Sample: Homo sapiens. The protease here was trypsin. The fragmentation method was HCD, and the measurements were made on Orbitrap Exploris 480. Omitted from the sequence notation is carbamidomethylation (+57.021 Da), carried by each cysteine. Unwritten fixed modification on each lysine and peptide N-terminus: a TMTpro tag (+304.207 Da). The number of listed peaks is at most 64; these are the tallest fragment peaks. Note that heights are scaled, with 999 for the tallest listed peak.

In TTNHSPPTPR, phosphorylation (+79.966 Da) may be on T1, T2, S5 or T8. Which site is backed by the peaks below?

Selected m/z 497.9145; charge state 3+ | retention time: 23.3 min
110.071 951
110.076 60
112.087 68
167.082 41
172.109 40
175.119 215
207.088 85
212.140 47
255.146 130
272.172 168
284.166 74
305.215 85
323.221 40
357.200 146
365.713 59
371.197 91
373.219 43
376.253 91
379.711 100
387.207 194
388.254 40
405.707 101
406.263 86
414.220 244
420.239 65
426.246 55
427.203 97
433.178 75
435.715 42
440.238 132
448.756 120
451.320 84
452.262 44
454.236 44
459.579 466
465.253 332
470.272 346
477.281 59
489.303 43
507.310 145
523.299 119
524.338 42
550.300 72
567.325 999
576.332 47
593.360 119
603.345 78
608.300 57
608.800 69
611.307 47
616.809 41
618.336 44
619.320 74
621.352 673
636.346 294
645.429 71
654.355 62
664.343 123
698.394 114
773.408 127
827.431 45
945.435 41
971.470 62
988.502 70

Placement on S5 fits b4++ at 379.711, b2+ at 507.310 and b3+ at 621.352; placement on T2 does not. Checked against y5++ at 284.166, y4+ at 470.272 and y5+ at 567.325: S5 fits, no fit for T8. Checked against b4++ at 379.711, b2+ at 507.310 and b3+ at 621.352: S5 fits, no fit for T1. The modification is located at S5, i.e. TTNHS(ph)PPTPR.

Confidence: very high
Annotation:
mz,ion
567.325,y5+
110.071,H immonium
621.352,b3+
470.272,y4+
465.253,prec-H3PO4+++
636.346,y6-H3PO4+
414.220,b5-H3PO4++
175.119,y1+
387.207,y7-H3PO4++
272.172,y2+
507.310,b2+
255.146,y2-NH3+
773.408,y7-H3PO4+
593.360,a3+
379.711,b4++
371.197,b4-NH3++
406.263,b1+
305.215,whole tag
603.345,b3-H2O+
284.166,y5++
550.300,y5-NH3+
988.502,y9-H3PO4+
112.087,R-NH3 immonium
827.431,b5-H3PO4+
452.262,y4-H2O+
373.219,y3+
489.303,b2-H2O+